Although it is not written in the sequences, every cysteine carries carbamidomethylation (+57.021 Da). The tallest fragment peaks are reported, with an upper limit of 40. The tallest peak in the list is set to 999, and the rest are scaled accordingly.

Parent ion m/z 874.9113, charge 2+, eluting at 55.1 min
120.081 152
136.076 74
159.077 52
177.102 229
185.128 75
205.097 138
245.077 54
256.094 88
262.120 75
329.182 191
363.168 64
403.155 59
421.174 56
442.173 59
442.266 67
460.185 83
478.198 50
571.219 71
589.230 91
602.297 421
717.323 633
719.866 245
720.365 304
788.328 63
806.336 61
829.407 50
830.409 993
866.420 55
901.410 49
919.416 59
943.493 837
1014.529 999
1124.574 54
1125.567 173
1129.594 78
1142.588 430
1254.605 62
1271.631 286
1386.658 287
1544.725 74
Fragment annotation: 1014.529 y9 | 830.409 y7 | 943.493 y8 | 717.323 y6 | 1142.588 y10 | 602.297 y5 | 1386.658 y12 | 1271.631 y11 | 177.102 a2 | 329.182 y3 | 1125.567 y10-NH3 | 120.081 F immonium | 205.097 b2 | 589.230 b6-H2O | 460.185 b5-H2O | 185.128 y1 | 262.120 b3 | 1544.725 y14 | 442.266 y4 | 363.168 b4 | 788.328 b8-H2O | 1254.605 y11-NH3 | 806.336 b8 | 919.416 b9 | 421.174 int. FGTD | 245.077 int. DE | 1124.574 y10-H2O | 159.077 int. GT | 478.198 b5 | 901.410 b9-H2O
Interpretation: GFGTDEQAIIDCLGSR[+10.0083]
Assignment confidence: 0.99
Next best: none in contention
Modifications: a heavy SILAC label on R16
Chemical formula: C66[13C]6H115N17[15N]4O27S
Share of listed intensity explained: 86%
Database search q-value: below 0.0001
Source protein: Annexin A11 (ANXA11, P50995)
Species: Homo sapiens

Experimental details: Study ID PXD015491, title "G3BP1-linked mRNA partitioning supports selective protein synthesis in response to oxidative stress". The origin of the sample is Homo sapiens. The sample: strain: PC-3; material: cells; extract: streptavidin pull-down of APEX-biotinylated proteins; silac mix: light empty-vector APEX control and heavy APEX-G3BP1. The protease here was trypsin. Data were collected with HCD fragmentation on Orbitrap Fusion Lumos.